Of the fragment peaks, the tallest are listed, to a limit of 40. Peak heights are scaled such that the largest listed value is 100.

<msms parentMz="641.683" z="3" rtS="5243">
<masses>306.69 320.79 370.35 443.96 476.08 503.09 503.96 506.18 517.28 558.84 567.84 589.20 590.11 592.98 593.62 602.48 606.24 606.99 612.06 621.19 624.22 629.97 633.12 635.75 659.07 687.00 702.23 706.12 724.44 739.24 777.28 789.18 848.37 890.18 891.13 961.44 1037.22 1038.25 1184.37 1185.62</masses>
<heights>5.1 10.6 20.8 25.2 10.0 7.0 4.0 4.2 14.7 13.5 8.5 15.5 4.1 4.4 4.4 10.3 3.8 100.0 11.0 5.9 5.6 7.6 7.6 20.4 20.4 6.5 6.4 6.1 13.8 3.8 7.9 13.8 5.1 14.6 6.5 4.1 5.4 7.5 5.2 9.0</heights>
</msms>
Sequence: [TMT6plex]-LC[Carbamidomethyl]HVFFTSLLETAR
Confidence: 0.99
Formula: C85[13C]4H140N21[15N]O23S; Calculated mass: 1922.0287 Da; Intensity explained: 42%; Bonds covered: 9 of 13; Organism: Mus musculus; Neutral mass: 1922.027 Da; Residues the ladder does not order: L1-C2, E11-R14
Peaks accounted for:
443.96 b5^2+
370.35 b4^2+
635.75 p-H2O^3+
589.20 y5
517.28 b6^2+
789.18 y7 or b11^2+
724.44 b10^2+
558.84 b7-H2O^2+
320.79 b3^2+
476.08 y4
567.84 b7^2+
503.09 b2
702.23 y6
1184.37 y10
590.11 y5 13C
739.24 b4

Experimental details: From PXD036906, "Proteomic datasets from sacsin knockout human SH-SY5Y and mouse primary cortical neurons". The sample derives from Mus musculus. The proteins were cleaved with trypsin. Acquired with CID fragmentation. Fragment m/z values are accurate only to about 0.5.